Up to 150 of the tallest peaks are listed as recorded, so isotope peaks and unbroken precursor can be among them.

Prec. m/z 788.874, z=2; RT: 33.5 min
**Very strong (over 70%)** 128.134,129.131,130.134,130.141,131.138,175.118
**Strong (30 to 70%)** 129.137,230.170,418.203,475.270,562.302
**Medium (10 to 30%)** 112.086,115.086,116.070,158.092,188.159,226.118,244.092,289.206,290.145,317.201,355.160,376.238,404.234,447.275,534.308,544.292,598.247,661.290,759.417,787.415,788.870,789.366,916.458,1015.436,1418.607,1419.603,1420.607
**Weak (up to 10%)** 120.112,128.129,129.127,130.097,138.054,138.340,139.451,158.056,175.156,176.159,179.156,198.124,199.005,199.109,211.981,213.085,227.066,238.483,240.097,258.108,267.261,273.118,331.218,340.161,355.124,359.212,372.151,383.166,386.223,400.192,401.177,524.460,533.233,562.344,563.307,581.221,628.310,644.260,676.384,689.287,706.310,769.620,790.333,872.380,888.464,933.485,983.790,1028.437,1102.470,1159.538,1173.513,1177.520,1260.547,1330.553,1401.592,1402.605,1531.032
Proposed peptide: [+229.1629]-SSASPQEQDQDR [very high]
PTMs: a TMT 6/10/11-plex tag on the N-terminus
Molecular formula: C59[13C]4H102N19[15N]O27
Calculated mass: 1575.7328 Da
Share of listed intensity explained: 79%
Cleavages seen: 9 of 11
Cleavage: one end was not made by the enzyme
Residues whose order the peaks leave open: P5-E7
Peaks accounted for: 128.134 = tag reporter | 130.141 = tag reporter | 130.134 = tag reporter | 129.131 = tag reporter | 131.138 = tag reporter | 175.118 = y1 | 129.137 = tag reporter | 418.203 = y3 | 562.302 = b4 | 230.170 = whole tag | 475.270 = b3 | 404.234 = b2 | 226.118 = internal-PQ | 788.870 = precursor++ | 317.201 = b1 | 1015.436 = y8 | 158.092 = y1-NH3 | 447.275 = a3 | 289.206 = a1 | 534.308 = a4 | 661.290 = y5 | 544.292 = b4-H2O | 244.092 = internal-QD | 916.458 = b7 | 376.238 = a2 | 598.247 = internal-PQEQD | 355.160 = internal-PQE | 789.366 = precursor++ iso1 | 290.145 = y2 | 112.086 = immonium R-NH3 | 273.118 = y2-NH3 | 1173.513 = y10 | 888.464 = a7 | 401.177 = y3-NH3 | 1102.470 = y9 | 372.151 = internal-QDQ | 533.233 = y4 | 128.129 = tag reporter | 1260.547 = y11 | 1159.538 = b9 | 563.307 = b4 iso1 | 240.097 = internal-QE-H2O | 129.127 = tag reporter | 644.260 = y5-NH3 | 258.108 = internal-QE | 400.192 = y3-H2O | 386.223 = b2-H2O | 198.124 = internal-PQ-CO

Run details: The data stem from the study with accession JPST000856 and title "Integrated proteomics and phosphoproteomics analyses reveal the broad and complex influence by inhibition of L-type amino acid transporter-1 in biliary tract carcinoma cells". Sample species: Homo sapiens. The sample: strain: KKU-213; material: biliary tract cancer cells; extract: whole proteome. Proteins were proteolysed with trypsin. Source instrument: Q Exactive.